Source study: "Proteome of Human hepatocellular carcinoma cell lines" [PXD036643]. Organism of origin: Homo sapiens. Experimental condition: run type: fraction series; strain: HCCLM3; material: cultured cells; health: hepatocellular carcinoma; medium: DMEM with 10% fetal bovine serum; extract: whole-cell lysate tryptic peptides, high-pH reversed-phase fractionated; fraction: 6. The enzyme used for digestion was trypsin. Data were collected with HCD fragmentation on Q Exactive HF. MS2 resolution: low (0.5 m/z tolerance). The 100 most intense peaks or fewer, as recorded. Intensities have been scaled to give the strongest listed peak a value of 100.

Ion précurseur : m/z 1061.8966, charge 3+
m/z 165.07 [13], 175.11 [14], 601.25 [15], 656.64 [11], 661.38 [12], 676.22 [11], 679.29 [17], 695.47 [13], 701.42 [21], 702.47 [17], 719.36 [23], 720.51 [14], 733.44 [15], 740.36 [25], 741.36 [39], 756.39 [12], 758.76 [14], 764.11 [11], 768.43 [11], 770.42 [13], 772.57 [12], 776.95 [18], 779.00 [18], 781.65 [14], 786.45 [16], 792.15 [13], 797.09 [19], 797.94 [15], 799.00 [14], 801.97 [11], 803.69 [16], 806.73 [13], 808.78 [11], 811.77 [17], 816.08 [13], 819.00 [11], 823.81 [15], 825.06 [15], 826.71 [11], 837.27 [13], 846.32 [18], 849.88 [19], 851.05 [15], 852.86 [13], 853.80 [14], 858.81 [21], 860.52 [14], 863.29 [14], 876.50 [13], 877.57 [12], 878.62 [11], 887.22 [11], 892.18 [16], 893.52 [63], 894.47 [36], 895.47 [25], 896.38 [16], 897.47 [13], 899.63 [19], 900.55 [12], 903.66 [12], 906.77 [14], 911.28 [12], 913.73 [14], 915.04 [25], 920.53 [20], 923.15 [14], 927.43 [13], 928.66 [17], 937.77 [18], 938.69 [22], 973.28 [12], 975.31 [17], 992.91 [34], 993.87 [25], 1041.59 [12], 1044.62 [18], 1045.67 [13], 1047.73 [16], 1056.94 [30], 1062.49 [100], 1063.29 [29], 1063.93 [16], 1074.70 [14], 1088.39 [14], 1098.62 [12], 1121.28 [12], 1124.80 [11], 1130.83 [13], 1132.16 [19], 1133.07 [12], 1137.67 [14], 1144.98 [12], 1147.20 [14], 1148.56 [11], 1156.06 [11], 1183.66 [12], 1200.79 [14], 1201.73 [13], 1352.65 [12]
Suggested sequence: RPVRPHTVEKPVPSSSGGDAHVPHGSQVIR, 0.90
Modified residues: none; Elemental formula: C137H223N47O41; Monoisotopic mass: 3182.6810 Da; Explained intensity: 13%; Backbone bonds with an ion: 6 of 29; Protein match: Presequence protease, mitochondrial (PITRM1, Q5JRX3); Location: 811-840; Protein's organism: Homo sapiens
Annotated peaks: y1 = 175.11, y8 = 893.52, y21 2+ = 1056.94, y22 2+ = 1121.28, b17 2+ = 906.77, b23 3+ = 797.09, y8-NH3 = 876.50, b19 2+ or y20 2+ = 992.91, b10-NH3 or y11-NH3 = 1183.66, b10 or y11 = 1200.79